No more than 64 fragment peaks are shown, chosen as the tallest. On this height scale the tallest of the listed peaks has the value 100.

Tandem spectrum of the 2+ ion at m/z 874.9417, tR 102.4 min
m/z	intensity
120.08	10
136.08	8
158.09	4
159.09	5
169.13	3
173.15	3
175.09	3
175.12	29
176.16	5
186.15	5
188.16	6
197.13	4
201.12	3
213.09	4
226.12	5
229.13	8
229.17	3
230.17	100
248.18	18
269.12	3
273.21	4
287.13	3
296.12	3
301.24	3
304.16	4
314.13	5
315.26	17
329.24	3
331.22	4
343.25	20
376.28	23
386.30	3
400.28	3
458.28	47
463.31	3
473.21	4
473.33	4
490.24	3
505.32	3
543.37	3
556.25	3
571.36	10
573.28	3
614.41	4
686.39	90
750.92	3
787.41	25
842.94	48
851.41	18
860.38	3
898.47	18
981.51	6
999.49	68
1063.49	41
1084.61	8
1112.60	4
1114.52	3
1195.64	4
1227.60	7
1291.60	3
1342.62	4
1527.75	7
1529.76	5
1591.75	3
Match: [TMT6plex]-LDIDPDTIM[Oxidation]WER
Chance of being right: 99%
PTMs: a TMT 6/10/11-plex tag on the N-terminus and oxidation on M9 | Theoretical neutral mass: 1747.8654 Da | Error: +2.0 ppm | Share of listed intensity explained: 78% | Bonds covered: 9 of 11 | Observed mass: 1747.869 Da | Order not fixed by the main ion series: P5-D6, T7-I8
Fragment ions:
- 175.12: y1
- 304.16: y2
- 490.24: y3
- 851.41: y6
- 1063.49: y8
- 1291.60: y10
- 343.25: b1
- 458.28: b2
- 571.36: b3
- 686.39: b4
- 898.47: b6
- 1112.60: b8
- 158.09: y1-NH3
- 287.13: y2-NH3
- 473.21: y3-NH3
- 573.28: y4-CH4SO
- 787.41: y6-CH4SO
- 999.49: y8-CH4SO
- 1114.52: y9-CH4SO
- 1227.60: y10-CH4SO
- 1342.62: y11-CH4SO
- 981.51: b7-H2O
- 1195.64: b9-CH4SO
- 315.26: a1
- 543.37: a3
- 1084.61: a8
- 842.94: precursor-CH4SO(2+)
- 213.09: int(DP)
- 296.12: int(PDT-H2O)
- 314.13: int(PDT)
- 159.09: W immonium
- 230.17: tag ion

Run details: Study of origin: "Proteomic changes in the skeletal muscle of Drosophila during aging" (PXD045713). The biological source of the sample is Drosophila melanogaster. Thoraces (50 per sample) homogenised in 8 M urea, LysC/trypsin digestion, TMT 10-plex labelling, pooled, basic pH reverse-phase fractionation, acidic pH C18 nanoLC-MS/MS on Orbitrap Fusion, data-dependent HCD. Sample conditions: run type: fraction series; strain: w1118; material: thorax (skeletal muscle), male; mixed conditions: age 1 week and 8 weeks; fraction: 13. Cleaved with trypsin. Spectra from Orbitrap Fusion, fragmentation method HCD.